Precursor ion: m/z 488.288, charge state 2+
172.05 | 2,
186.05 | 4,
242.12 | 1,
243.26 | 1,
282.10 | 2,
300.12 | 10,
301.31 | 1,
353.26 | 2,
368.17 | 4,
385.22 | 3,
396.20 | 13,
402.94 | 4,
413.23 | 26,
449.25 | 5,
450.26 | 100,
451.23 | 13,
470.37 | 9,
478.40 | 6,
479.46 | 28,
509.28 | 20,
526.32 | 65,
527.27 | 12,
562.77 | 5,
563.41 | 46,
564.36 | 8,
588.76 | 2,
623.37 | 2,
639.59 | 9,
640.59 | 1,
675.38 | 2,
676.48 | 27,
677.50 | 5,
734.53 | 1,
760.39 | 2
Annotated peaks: 172.05 [b3], 300.12 [b4], 353.26 [y3], 385.22 [a5], 396.20 [b5-NH3], 402.94 [y7^2], 413.23 [b5], 450.26 [y4], 451.23 [y4 M+1], 479.46 [precursor-H2O^2], 509.28 [b6-NH3], 526.32 [b6], 527.27 [b6 M+1], 563.41 [y5], 564.36 [y5 M+1], 623.37 [b7], 676.48 [y6], 677.50 [y6 M+1]
Peptide candidates:
- GGGQIIPTAR(+6.02) (prob. 99%)
Molecular formula: C35[13C]6H72N14O13
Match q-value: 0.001
Neutral mass: 974.561 Da
Order not fixed by the main ion series: T8-R10

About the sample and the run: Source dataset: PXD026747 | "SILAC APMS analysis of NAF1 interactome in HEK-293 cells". The sample is from Homo sapiens. Affinity purification of GFP-tagged H/ACA RNP proteins (NAF1, NHP2, GAR1) from inducible HEK293 cells with SILAC labelling against control cells without the tagged protein. The aim is to map the interactome and the assembly intermediates of box H/ACA RNPs. The sample: strain: Flp-In T-REx 293; material: cells; time: 3 h induction. Digestion of the proteins employed trypsin. MS/MS acquired on LTQ Orbitrap Elite. Fragment tolerance: 0.5 m/z.